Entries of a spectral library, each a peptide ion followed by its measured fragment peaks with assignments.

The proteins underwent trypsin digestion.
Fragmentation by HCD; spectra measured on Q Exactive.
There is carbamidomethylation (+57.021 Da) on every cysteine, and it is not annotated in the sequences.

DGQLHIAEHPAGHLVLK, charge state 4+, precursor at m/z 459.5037
101.072:7% [Imm-Q]|102.056:7% [Imm-E]
110.072:56% [Imm-H]|120.081:83%
129.103:27% [y1-H2O]|130.087:19% [y1-NH3]
136.076:14%|141.103:5%
143.118:4%|145.061:5% [a2]
147.113:38% [y1]|157.134:70%
166.062:4%|172.072:8%
173.056:5% [b2]|173.129:4%
175.119:19%|176.107:10%
183.150:3%|185.129:24%
185.165:5%|186.089:4%
187.088:6%|187.144:8%
197.129:13%|201.124:5%
203.067:5%|205.098:5%
215.139:21%|221.129:18%
223.156:6%|231.114:4%
235.119:5%|237.134:5%
242.186:4% [y2-H2O]|249.124:6%
251.150:12%|260.197:22% [y2]
267.114:3%|278.845:4% [y8³⁺]
286.148:10%|288.203:11%
301.116:4% [b3]|304.166:9%
359.203:21%|359.244:11%
364.712:6%|365.217:7%
368.209:9%|380.146:4%
408.718:4%|410.139:4%
415.746:9%|417.763:21% [y8²⁺]
424.751:4%|427.183:3%
440.242:5%|441.247:8%
450.773:9%|451.267:32%
455.250:4% [precursor-NH3⁴⁺]|472.326:9%
474.339:7%|474.607:5% [y13³⁺]
476.215:4%|478.275:5%
486.283:7%|501.278:21%
549.319:3%|554.303:7%
561.317:6%|571.285:13%
572.367:10%|574.320:4%
575.333:5%|587.357:6%
589.316:7%|591.361:7%
614.374:7%|634.362:18% [y12-NH3²⁺]
642.329:4%|642.877:5% [y12²⁺]
643.400:6%|658.387:4%
666.428:4% [y6]|669.327:19%
674.386:19%|675.388:20%
676.379:4%|682.335:4% [b13²⁺]
690.372:4%|703.386:8%
735.408:100%|737.463:4% [y7]
745.393:5%|770.368:20%
804.431:5%|816.430:3%
834.519:6% [y8]|848.491:4%
Chance of being right: 0.99

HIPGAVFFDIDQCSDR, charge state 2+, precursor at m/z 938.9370
101.071:2% [Imm-Q]|110.072:23% [Imm-H]
120.082:2% [Imm-F]|125.912:1%
129.103:4%|130.066:1%
136.076:5%|138.067:5%
143.118:2% [internal AV-CO]|147.113:2%
155.082:2% [internal PG]|156.077:2%
159.092:1%|171.113:4% [internal AV]
173.130:1%|175.119:5% [y1]
178.134:7%|180.739:2%
180.850:2%|180.963:1%
185.092:1%|187.146:1%
206.129:2%|212.102:1%
213.067:2%|223.156:100% [a2]
225.100:1%|226.120:8% [internal PGA]
228.135:1% [internal GAV]|249.161:1%
251.127:1%|251.151:71% [b2]
297.194:5%|301.523:2%
325.189:6% [internal PGAV]|367.600:1%
373.210:1%|447.675:1%
460.250:1%|469.171:1%
472.257:2% [internal PGAVF]|544.251:1%
647.260:1% [y5-H2O]|653.325:2%
665.263:10% [y5]|699.634:1%
734.352:2%|780.293:2% [y6]
810.355:2%|813.866:15% [y14²⁺]
833.440:1%|870.418:1% [y15²⁺]
893.370:7% [y7]|903.462:5%
903.970:6%|909.956:2%
921.406:1%|950.487:1%
958.413:1%|981.937:1%
1008.403:6% [y8]|1062.545:1%
1086.509:1%|1138.464:1% [y9-NH3]
1155.477:8% [y9]|1170.562:2%
1227.579:2%|1302.551:11% [y10]
1392.115:1%|1401.609:2% [y11]
1452.631:2%|1453.598:2%
1472.670:2% [y12]|1530.657:2%
1626.726:73% [y14]|1739.825:1% [y15]
1821.241:1%
Chance of being right: 0.99

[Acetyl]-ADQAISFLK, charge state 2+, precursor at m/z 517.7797
101.071:5% [Imm-Q]|114.055:56% [b1]
115.051:1%|120.081:12% [Imm-F]
129.066:5%|129.102:15% [y1-H2O]
130.086:19% [y1-NH3]|133.061:52%
133.070:1%|147.113:46% [y1]
150.059:2%|157.134:2% [internal AI-CO]
182.093:2%|184.072:2%
185.129:7% [internal AI]|192.236:1%
200.102:2% [internal QA]|201.125:1% [internal IS]
207.113:5% [internal SF-CO]|209.056:5%
216.098:2% [internal DQ-CO]|226.082:10%
227.066:11%|229.082:44% [b2]
233.165:5%|235.108:16% [internal SF]
242.187:5% [y2-H2O]|244.093:86% [internal DQ]
244.122:2%|246.109:33%
254.149:4% [internal AIS-H2O]|260.197:39% [y2]
270.109:6%|272.160:2% [internal AIS]
280.092:2%|296.161:2%
297.121:2%|298.104:10%
301.506:6%|306.146:5%
315.131:12% [internal DQA]|329.147:1% [a3]
330.182:13% [internal ISF-H2O]|339.132:3% [b3-H2O]
348.193:14% [internal ISF]|357.141:45% [b3]
365.186:2%|373.229:2%
382.171:2%|383.194:5%
387.316:1%|391.235:2%
394.737:16% [y7-H2O²⁺]|401.219:11%
407.266:28% [y3]|410.166:2% [b4-H2O]
414.218:2%|419.229:8% [internal AISF]
428.177:44% [b4]|433.282:1%
443.739:7%|452.741:4% [y8-NH3²⁺]
494.298:98% [y4]|494.384:2%
508.778:2% [precursor-H2O²⁺]|512.249:5%
514.305:1%|531.218:2%
532.318:4%|541.263:2% [b5]
589.370:2% [y5-H2O]|607.383:70% [y5]
607.496:2%|610.284:2% [b6-H2O]
678.419:100% [y6]|789.451:29% [y7-NH3]
806.477:12% [y7]|866.007:1%
886.453:2%|903.488:2% [y8-H2O]
904.481:6% [y8-NH3]|914.460:1%
921.503:18% [y8]|1069.066:1%
Chance of being right: 0.99

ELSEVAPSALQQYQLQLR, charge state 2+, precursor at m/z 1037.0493
101.071:27% [Imm-Q]|115.276:8%
120.081:5%|136.076:6% [Imm-Y]
143.118:4%|175.119:15% [y1]
199.072:5%|199.181:13%
201.124:4%|215.140:5% [a2]
217.082:9%|227.175:13%
229.118:4%|242.150:12%
243.135:5% [b2]|276.136:6%
288.204:5% [y2]|301.498:6%
312.156:7% [b3-H2O]|316.150:12% [internal SEV]
330.168:7% [b3]|355.235:33% [internal LQL]
391.164:6%|393.250:8%
416.263:5% [y3]|423.189:7%
441.198:12% [b4-H2O]|445.198:5%
459.208:11% [b4]|463.206:8%
498.226:5%|502.197:5%
502.308:5%|529.347:6% [y4]
530.275:5%|540.266:7% [b5-H2O]
551.321:23%|558.278:6% [b5]
611.306:8% [b6-H2O]|613.339:5%
627.280:15%|629.314:7% [b6]
641.315:5%|645.287:10%
657.406:5% [y5]|714.385:5% [y12-NH3²⁺]
722.900:21% [y12²⁺]|739.375:5%
741.423:7%|746.368:5%
758.421:9% [y13²⁺]|774.345:13%
812.302:5%|813.307:6%
820.473:9% [y6]|914.393:8%
941.345:9%|942.330:10%
948.529:9% [y7]|1009.456:5%
1019.510:9%|1047.457:5%
1048.446:8%|1065.452:10%
1066.450:13%|1076.582:13% [y8]
1111.449:10%|1112.456:17%
1148.499:5%|1149.494:8%
1156.514:7%|1166.503:5%
1167.508:7%|1189.673:12% [y9]
1212.499:5%|1213.499:14%
1214.500:17%|1244.630:15%
1260.705:6% [y10]|1296.548:7%
1326.593:6%|1327.595:6%
1343.689:5%|1347.720:7%
1377.623:5%|1378.638:6%
1441.623:8%|1442.605:14%
1444.801:100% [y12]|1515.831:38% [y13]
1553.675:5%|1556.780:14%
1569.665:4%|1570.693:8%
1604.655:12%|1614.894:5% [y14]
1615.886:6% [y14+i]|1653.741:5%
1716.732:5%|1717.745:16%
Chance of being right: 0.99